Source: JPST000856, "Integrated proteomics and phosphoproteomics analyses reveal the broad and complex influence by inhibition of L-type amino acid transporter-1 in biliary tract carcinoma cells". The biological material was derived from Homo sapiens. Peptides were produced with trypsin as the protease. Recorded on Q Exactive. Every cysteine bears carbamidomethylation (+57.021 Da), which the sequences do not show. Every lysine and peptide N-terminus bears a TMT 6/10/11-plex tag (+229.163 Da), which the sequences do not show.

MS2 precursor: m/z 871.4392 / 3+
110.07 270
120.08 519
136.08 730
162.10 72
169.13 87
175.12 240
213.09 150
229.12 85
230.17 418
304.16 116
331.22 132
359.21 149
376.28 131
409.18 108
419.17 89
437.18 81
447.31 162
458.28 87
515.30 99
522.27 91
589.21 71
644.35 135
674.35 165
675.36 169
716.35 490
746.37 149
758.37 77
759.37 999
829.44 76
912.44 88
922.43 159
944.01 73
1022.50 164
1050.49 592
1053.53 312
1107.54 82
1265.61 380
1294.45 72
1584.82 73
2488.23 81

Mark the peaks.
y1 +R: 175.12
y2 +E: 304.16
y6: 716.35
y7 +L: 829.44
y9 +SH: 1053.53
y11 +PD: 1265.61
b1 +E: 359.21
b2 +V: 458.28
b3 +G: 515.30
b4 +E: 644.35
b5 +D: 759.37
b6 +Y: 922.43
b7 +Q: 1050.49
a1: 331.22
a7: 1022.50
internal PD: 213.09
internal PDSH: 437.18
imm H: 110.07
imm Y: 136.08
cleaved tag: 230.17

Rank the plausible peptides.
EVGEDYQIAIPDSHLPVSEER
Certainty: almost certain, 99%

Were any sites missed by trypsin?
Missed sites: 0.

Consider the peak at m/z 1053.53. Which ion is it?
Ion y9 is the peak at m/z 1053.53: the last 9 residues (SHLPVSEER), charge 1+.

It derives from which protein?
Rho guanine nucleotide exchange factor 12 (ARHGEF12, Q9NZN5), residues 1227 to 1247.

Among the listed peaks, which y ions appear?
y1, y2, y6, y7, y9 and y11.